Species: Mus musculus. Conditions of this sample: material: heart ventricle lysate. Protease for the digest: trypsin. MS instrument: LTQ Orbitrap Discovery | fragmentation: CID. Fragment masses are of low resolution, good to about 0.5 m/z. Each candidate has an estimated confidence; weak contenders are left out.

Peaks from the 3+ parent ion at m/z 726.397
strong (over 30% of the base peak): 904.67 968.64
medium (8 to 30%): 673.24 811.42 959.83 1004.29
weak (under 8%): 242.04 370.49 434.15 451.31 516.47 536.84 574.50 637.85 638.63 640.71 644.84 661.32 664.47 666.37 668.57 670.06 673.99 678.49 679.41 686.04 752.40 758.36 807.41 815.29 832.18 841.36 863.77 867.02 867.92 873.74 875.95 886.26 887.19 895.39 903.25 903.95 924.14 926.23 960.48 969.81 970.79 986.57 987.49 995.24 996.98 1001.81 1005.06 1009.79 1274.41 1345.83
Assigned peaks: 1274.41: y10+, 637.85: y10++, 673.24: y11++, 811.42: y13++, 875.95: y14++, 904.67: y15++, 968.64: y16++, 1004.29: y17++, 242.04: b2+, 832.18: b7+, 863.77: b15++, 867.02: y14-H2O++, 959.83: y16-H2O++ or y16-NH3++
Candidates:
* (+57.02)-LAQGEYIAPEKIENIYLR 0.80
Observed mass: 2176.169 Da